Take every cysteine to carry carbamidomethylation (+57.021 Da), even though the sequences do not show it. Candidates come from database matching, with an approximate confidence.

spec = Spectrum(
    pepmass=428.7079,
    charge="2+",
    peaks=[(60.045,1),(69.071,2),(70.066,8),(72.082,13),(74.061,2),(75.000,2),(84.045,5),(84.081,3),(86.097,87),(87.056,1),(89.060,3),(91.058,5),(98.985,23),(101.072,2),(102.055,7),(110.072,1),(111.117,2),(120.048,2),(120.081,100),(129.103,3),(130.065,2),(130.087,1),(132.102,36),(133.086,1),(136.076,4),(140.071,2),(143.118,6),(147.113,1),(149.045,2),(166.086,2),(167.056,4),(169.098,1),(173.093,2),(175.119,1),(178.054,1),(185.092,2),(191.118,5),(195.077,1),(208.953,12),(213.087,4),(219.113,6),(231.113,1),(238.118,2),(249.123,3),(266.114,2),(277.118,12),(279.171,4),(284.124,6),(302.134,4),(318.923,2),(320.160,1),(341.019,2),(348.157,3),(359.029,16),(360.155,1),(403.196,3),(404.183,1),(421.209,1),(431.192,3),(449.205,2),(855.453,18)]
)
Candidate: ETAFEFL
Est. probability: 85%
Modified residues: none
Error: -0.2 ppm
Intensity explained: 64%
Backbone bonds with an ion: 4 of 6
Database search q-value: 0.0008
Protein's organism: Mus musculus
Specificity: one end was not made by the enzyme
Fragment ions: 74.061 imm T, 84.045 imm E-H2O, 86.097 imm L/I, 102.055 a1, 120.081 imm F, 132.102 y1, 173.093 int TA, 191.118 int AF-CO, 213.087 b2-H2O, 219.113 int AF, 249.123 int FE-CO, 277.118 int FE, 279.171 y2, 284.124 b3-H2O, 302.134 b3, 320.160 int TAF, 348.157 int AFE, 421.209 a4, 431.192 b4-H2O, 449.205 b4

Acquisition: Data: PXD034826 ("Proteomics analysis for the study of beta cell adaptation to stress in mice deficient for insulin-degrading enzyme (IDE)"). The biological material was derived from Mus musculus. The protein sample was treated with trypsin for digestion. Tandem mass spectra were obtained on timsTOF. Where isotope peaks gave a fragment's charge, it was converted to its singly charged m/z.